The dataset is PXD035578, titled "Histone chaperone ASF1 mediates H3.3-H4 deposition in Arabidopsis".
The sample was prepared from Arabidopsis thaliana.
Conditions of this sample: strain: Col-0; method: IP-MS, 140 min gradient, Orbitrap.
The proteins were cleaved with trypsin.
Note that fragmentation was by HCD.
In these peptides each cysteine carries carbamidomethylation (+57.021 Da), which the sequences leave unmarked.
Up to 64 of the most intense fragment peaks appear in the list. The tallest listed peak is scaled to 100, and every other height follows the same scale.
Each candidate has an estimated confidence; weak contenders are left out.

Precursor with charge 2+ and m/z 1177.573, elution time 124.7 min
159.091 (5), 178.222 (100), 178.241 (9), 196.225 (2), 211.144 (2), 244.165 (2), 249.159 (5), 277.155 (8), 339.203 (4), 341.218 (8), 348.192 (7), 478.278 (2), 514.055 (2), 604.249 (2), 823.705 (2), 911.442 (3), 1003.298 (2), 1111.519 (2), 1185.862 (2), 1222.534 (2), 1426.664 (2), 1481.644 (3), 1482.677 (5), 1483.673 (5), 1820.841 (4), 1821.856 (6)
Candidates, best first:
1. YIAWPLQGWQAT[Formyl]FGGGDHPPK	uncertain
Observed mass: 2353.131 Da
Fragment assignments: 159.091 [immonium W], 244.165 [y2+], 249.159 [a2+], 277.155 [b2+], 339.203 [internal-PLQ], 341.218 [y3+], 348.192 [b3+], 478.278 [y4+], 911.442 [y9+], 1111.519 [y11+], 1482.677 [y14+], 1483.673 [y14+ isotope]